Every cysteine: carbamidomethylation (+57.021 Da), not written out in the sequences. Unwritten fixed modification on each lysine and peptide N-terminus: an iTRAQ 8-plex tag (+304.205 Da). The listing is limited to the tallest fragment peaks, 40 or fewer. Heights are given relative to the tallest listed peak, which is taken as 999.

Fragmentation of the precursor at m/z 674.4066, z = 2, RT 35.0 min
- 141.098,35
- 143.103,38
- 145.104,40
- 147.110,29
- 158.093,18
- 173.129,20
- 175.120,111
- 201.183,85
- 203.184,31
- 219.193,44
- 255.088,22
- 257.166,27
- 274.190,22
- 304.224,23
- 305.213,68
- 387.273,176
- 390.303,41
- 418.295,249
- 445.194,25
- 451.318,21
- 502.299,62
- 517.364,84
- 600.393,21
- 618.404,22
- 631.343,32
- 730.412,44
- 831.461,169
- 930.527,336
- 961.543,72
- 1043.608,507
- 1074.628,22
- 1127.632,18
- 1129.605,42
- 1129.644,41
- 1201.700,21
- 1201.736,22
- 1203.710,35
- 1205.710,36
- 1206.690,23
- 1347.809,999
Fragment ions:
y1-NH3 158.09
y1 175.12
y2-NH3 257.17
y2 274.19
intact tag 305.21
y3 387.27
a1 390.30
b1 418.30
int(TVED) 445.19
y4 502.30
b2 517.36
b3-H2O 600.39
b3 618.40
y5 631.34
y6 730.41
y7 831.46
y8 930.53
b6 961.54
b7 1074.63
parent 1347.81
Assignment: LVTVEDIVR - 99%
Mods: only the fixed ones
Calculated mass: 1346.8076 Da
Error: -6.7 ppm
Backbone bonds with an ion: 8 of 8
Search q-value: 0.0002
Protein: phosphoglucomutase (alpha-D-glucose-1,6-bisphosphate-dependent) (Ahy_A05g022320, A0A444Z2W0)
Protein positions: 425-433
Measured neutral mass: 1346.799 Da
Residues the ladder does not order: none

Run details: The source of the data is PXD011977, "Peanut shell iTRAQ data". Organism(s): Arachis hypogaea. Conditions of this sample: run type: fraction series; material: shell; extract: high-pH reversed-phase peptide fraction; itraq channels: mixed treatment conditions. Digestion: trypsin. The instrument in this experiment was TripleTOF 5600.